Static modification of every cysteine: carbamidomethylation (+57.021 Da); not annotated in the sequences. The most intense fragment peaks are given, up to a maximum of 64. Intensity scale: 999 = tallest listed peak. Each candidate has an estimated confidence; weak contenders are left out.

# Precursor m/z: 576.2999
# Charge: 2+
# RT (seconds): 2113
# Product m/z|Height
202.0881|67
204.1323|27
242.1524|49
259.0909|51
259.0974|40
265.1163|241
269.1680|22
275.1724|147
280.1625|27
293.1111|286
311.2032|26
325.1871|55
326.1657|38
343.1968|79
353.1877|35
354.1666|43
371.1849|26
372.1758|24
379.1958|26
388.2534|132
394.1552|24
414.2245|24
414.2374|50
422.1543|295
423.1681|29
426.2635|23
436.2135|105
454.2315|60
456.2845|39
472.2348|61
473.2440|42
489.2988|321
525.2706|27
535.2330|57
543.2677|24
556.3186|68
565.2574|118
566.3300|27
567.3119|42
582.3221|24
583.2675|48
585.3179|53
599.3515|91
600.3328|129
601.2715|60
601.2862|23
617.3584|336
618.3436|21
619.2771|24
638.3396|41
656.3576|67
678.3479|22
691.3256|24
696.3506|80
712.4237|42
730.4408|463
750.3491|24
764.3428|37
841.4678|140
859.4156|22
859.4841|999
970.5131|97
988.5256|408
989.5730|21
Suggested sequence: YEELQTLAGK (high, 99%)
Elemental formula: C51H82N12O18
Calculated monoisotopic mass: 1150.5870 Da
Share of listed intensity explained: 75%
Precursor neutral mass: 1150.585 Da
Residues whose order the peaks leave open: G9-K10
Peak assignments:
204.1323 → y2
259.0909 → internal EE
265.1163 → a2
275.1724 → y3
293.1111 → b2
325.1871 → internal LQT-H2O
343.1968 → internal LQT
354.1666 → internal EEL-H2O
372.1758 → internal EEL
388.2534 → y4
394.1552 → a3
422.1543 → b3
472.2348 → internal ELQT
489.2988 → y5
535.2330 → b4
599.3515 → y6-H2O
600.3328 → y6-NH3
617.3584 → y6
712.4237 → y7-H2O
730.4408 → y7
764.3428 → b6
841.4678 → y8-H2O
859.4156 → b7-H2O
859.4841 → y8
970.5131 → y9-H2O
988.5256 → y9

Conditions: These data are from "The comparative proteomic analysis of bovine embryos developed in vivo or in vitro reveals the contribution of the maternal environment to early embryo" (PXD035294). Sample organism: Bos taurus. Sample details: material: pool of 4 embryos; time: blastocyst. Proteolysis: trypsin. Spectra from timsTOF.